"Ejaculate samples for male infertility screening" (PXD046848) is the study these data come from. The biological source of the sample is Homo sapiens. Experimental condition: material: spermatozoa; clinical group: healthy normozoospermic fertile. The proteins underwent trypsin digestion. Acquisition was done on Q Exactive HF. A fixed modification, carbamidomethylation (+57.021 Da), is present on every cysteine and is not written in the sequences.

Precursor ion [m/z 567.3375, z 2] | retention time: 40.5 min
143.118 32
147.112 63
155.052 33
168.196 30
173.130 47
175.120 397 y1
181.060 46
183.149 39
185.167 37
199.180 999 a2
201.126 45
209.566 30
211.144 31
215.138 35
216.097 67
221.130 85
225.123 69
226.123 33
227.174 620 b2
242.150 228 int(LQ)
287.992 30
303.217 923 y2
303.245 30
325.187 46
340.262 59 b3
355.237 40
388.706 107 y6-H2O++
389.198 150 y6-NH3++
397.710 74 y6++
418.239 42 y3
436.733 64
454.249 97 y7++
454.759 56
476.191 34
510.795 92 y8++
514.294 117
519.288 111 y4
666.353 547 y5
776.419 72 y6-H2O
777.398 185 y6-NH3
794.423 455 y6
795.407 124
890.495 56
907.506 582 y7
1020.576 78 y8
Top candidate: LLLQFTDKR
Estimated probability: 99%
Modified residues: none
Elemental formula: C52H88N14O14
Calculated mass: 1132.6604 Da
Error: +0.0 ppm
Cleavages seen: 8 of 8
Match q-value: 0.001
Measured neutral mass: 1132.660 Da
Order not fixed by the main ion series: none